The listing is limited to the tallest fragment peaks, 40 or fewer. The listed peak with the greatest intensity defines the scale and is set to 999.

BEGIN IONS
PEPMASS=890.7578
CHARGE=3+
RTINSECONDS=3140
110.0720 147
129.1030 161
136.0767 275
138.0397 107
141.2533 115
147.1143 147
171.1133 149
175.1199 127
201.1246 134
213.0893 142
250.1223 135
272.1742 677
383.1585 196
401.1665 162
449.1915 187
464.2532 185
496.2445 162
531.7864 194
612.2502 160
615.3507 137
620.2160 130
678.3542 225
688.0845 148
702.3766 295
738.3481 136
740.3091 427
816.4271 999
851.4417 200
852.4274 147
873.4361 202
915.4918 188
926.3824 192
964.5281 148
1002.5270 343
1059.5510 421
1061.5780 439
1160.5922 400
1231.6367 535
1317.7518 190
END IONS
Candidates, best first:
1) DAPGMYYQPSESIATGSVNSETIPR: fairly high, 90%
Modifications: none | Chemical formula: C114H176N30O42S | Precursor error: +8.9 ppm | Backbone bonds with an ion: 11 of 24 | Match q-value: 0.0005 | From protein: Large ribosomal subunit protein mL58 (MRPL20, P22354) | Protein positions: 49-73 | Precursor neutral mass: 2669.252 Da
Annotated peaks:
175.1199,y1
272.1742,y2
615.3507,y5
702.3766,y6
816.4271,y7
915.4918,y8
1002.5270,y9
1059.5510,y10
1160.5922,y11
1231.6367,y12
926.3824,b8
201.1246,internal SI
401.1665,internal PSES
449.1915,internal PGMY
612.2502,internal PGMYY
740.3091,internal PGMYYQ
136.0767,immonium Y

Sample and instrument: The sample derives from Saccharomyces cerevisiae. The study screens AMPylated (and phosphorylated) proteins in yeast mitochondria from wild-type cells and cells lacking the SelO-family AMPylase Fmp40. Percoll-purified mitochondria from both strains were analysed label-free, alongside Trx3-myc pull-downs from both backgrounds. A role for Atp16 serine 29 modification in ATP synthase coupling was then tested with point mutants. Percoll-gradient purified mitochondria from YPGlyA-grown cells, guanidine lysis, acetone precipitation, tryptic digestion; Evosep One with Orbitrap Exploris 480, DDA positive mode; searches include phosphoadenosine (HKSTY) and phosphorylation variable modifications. The enzyme used for digestion was trypsin. Fragmentation method: HCD.